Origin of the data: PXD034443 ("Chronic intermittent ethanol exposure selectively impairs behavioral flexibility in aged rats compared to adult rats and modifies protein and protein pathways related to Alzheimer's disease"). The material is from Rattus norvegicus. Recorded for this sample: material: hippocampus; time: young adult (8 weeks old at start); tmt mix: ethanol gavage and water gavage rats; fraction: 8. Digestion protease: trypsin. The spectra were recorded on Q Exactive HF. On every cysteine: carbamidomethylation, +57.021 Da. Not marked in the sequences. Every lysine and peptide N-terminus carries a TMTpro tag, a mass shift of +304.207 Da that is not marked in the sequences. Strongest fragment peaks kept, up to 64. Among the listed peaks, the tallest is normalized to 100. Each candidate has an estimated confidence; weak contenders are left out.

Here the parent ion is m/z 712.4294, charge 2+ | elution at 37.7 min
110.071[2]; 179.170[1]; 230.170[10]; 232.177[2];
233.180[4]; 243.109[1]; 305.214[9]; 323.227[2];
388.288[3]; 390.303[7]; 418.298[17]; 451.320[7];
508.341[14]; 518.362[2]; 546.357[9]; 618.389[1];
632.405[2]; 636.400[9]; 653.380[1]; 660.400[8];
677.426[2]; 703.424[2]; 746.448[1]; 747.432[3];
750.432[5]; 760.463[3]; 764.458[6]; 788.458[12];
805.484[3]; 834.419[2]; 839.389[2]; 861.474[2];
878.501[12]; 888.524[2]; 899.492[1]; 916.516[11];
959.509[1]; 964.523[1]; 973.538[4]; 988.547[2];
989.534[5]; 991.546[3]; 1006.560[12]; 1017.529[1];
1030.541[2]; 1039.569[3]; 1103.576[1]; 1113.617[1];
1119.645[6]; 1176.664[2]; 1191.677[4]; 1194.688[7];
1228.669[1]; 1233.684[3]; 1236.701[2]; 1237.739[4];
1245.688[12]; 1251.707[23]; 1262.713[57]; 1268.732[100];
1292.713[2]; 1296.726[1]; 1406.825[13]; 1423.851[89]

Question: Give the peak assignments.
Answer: 451.32 -> y_1 +K; 508.34 -> y_2 +G; 636.40 -> y_3 +Q; 764.46 -> y_4 +Q; 878.50 -> y_5 +N; 1006.56 -> y_6 +Q; 418.30 -> b_1 +L; 546.36 -> b_2 +Q; 660.40 -> b_3 +N; 788.46 -> b_4 +Q; 916.52 -> b_5 +Q; 973.54 -> b_6 +G; 618.39 -> y_3-H2O; 746.45 -> y_4-H2O; 747.43 -> y_4-NH3; 861.47 -> y_5-NH3; 989.53 -> y_6-NH3; 899.49 -> b_5-NH3; 390.30 -> a_1; 518.36 -> a_2; 632.41 -> a_3; 760.46 -> a_4; 888.52 -> a_5; 703.42 -> p-H2O^2; 1423.85 -> p; 305.21 -> tag ion

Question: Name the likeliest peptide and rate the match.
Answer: {"LQNQQGK": "99%"}

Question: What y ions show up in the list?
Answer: y1, y2, y3, y4, y5 and y6.

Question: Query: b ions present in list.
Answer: b1, b2, b3, b4, b5 and b6.